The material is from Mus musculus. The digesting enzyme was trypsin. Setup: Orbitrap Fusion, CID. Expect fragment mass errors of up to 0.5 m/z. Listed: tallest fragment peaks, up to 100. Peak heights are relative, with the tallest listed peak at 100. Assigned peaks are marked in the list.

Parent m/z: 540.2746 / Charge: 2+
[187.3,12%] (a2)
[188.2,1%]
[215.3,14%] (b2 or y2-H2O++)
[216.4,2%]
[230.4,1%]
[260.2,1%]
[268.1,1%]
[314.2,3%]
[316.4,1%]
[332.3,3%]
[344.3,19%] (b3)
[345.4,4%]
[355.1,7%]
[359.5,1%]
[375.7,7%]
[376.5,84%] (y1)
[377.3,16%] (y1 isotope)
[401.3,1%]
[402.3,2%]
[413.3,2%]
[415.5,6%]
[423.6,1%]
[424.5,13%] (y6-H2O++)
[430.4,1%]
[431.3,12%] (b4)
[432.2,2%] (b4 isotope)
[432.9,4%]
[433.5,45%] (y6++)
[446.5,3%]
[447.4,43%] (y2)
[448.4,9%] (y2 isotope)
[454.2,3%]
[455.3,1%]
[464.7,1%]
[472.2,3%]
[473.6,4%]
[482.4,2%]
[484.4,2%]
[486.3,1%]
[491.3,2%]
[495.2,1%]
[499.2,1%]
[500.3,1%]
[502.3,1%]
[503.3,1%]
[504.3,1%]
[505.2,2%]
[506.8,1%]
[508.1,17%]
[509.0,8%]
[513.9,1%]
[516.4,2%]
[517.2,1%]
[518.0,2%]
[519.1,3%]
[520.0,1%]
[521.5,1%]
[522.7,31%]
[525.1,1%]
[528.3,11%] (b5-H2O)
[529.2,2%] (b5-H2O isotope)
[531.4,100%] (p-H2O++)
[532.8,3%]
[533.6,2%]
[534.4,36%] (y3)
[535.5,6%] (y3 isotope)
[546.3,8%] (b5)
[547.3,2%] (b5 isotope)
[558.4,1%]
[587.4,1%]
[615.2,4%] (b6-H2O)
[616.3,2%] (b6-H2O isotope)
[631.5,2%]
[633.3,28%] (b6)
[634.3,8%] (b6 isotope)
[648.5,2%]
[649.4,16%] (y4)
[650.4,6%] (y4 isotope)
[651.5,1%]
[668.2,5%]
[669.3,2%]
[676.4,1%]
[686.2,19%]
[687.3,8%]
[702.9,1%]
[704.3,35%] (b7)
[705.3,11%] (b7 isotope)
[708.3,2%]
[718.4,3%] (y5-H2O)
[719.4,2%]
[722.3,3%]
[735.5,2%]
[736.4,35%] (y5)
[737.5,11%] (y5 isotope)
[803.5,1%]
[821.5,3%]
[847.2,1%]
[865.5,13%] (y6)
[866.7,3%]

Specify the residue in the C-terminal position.
K = lysine.

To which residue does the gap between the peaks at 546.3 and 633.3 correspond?
The distance between the peaks is 87.0, which fits the residue mass of serine (S), 87.0.

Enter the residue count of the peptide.
Length: 8 residues.

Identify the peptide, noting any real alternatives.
{"DVESDSAK(tmt)": "99%"}

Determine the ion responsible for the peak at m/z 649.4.
At m/z 649.4: y4, corresponding to the last 4 residues (DSAK), charge 1+.